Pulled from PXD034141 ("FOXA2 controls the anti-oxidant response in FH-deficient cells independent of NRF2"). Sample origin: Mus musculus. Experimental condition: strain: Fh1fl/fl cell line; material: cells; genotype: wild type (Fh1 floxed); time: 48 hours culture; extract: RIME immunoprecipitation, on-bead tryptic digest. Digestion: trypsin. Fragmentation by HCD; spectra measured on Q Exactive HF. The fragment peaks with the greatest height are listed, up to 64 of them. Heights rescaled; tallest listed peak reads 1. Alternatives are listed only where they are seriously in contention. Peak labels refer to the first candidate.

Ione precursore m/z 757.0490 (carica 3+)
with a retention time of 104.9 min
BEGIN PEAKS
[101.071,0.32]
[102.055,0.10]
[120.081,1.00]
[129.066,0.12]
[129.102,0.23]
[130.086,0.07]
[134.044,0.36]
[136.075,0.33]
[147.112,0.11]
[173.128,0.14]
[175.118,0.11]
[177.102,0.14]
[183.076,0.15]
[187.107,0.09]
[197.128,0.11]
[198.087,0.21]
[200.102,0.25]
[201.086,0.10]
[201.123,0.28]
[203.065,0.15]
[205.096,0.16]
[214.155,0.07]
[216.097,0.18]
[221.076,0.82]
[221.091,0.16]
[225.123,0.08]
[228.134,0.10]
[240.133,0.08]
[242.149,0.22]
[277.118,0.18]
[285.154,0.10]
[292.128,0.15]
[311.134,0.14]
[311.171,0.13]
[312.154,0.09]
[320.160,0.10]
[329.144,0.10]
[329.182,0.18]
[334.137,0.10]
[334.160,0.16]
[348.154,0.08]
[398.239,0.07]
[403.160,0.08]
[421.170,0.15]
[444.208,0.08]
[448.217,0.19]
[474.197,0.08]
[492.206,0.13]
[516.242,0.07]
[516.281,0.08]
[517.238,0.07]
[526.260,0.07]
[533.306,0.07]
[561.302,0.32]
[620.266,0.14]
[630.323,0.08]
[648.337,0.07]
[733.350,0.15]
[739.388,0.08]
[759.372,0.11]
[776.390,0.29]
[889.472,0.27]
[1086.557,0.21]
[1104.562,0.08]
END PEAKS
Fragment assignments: 134.04 y1; 221.08 y2; 334.16 y3; 221.09 b2; 320.16 b3; 448.22 b4; 561.30 b5; 648.34 b6; 776.39 b7; 889.47 b8; 1104.56 b10; 203.07 y2-H2O; 444.21 y4-H2O; 630.32 b6-H2O; 759.37 b7-NH3; 1086.56 b10-H2O; 533.31 a5; 173.13 int(LS-CO); 177.10 int(GF-CO); 183.08 int(EA-H2O); 187.11 int(SV); 198.09 int(SQ-H2O); 200.10 int(AQ); 201.09 int(EA); 201.12 int(LS); 205.10 int(GF); 214.16 int(QL-CO); 216.10 int(SQ); 228.13 int(VQ); 242.15 int(QL); 277.12 int(FE); 285.15 int(GVQ); 292.13 int(SGF); 311.13 int(EAQ-H2O); 311.17 int(QLS-H2O); 329.14 int(EAQ); 329.18 int(QLS); 334.14 int(GFE); 348.15 int(FEA); 398.24 int(GVQL); 421.17 int(SGFE); 101.07 immonium Q; 102.06 immonium E; 120.08 immonium F; 136.08 immonium Y
Peptide: YGVQLSQIQSVISGFEAQLSD
Confidence: confident
Molecular formula: C100H157N25O35
Calculated mass: 2268.1274 Da
Matched intensity: 82%
Bonds covered: 11 of 20
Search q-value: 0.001
Termini: one end was not made by the enzyme
Order not shown by the fragments: Y1-G2, Q9-S10, V11-Q18